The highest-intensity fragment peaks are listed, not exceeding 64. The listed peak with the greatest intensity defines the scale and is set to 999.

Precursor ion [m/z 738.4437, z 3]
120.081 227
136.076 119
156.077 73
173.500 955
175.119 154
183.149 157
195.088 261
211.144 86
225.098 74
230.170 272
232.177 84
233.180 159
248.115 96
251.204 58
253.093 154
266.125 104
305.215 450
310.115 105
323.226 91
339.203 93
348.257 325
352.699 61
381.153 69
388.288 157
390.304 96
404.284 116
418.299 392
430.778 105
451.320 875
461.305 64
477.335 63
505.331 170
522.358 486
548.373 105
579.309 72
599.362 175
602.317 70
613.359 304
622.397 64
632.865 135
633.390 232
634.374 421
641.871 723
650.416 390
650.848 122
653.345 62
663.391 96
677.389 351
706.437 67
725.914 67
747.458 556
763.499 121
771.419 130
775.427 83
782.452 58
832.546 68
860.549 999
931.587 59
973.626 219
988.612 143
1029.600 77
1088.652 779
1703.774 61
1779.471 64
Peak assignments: y1 = 451.320, y2 = 522.358, y3 = 650.416, y4 = 763.499, y5(2+) = 430.778, y6 = 931.587, y7 = 988.612, b1 = 418.299, b2 = 505.331, b3 = 634.374, b4 = 747.458, b5 = 860.549, b6 = 973.626, b7 = 1088.652, b8(2+) = 613.359, b9(2+) = 641.871, b10(2+) = 677.389, b11(2+) = 725.914, b12(2+) = 782.452, y3-NH3 = 633.390, b9-H2O(2+) = 632.865, a1 = 390.304, a2 = 477.335, a5 = 832.546, internal-PI-CO = 183.149, internal-HG = 195.088, internal-PI = 211.144, internal-DH-CO = 225.098, internal-DH = 253.093, internal-HGA = 266.125, internal-DHG = 310.115, internal-PIQ = 339.203, internal-DHGA = 381.153, intact tag = 305.215
Rank 1: (+304.21)-ISEILLDHGAPIQAK(+304.21)
Certainty: high, 99%
PTMs: a TMTpro tag on the N-terminus and a TMTpro tag on K15; Error: +0.7 ppm; Share of listed intensity explained: 69%; Taxon: Rattus norvegicus; Neutral mass: 2212.309 Da; Order not shown by the fragments: none

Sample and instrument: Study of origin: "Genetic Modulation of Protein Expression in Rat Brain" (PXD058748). Species sampled: Rattus norvegicus. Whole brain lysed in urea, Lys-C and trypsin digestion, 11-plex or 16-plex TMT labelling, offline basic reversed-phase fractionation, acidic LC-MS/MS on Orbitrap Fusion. Sample details: material: whole brain. Digestion enzyme: trypsin. Spectra were acquired by HCD fragmentation; the instrument was Orbitrap Fusion.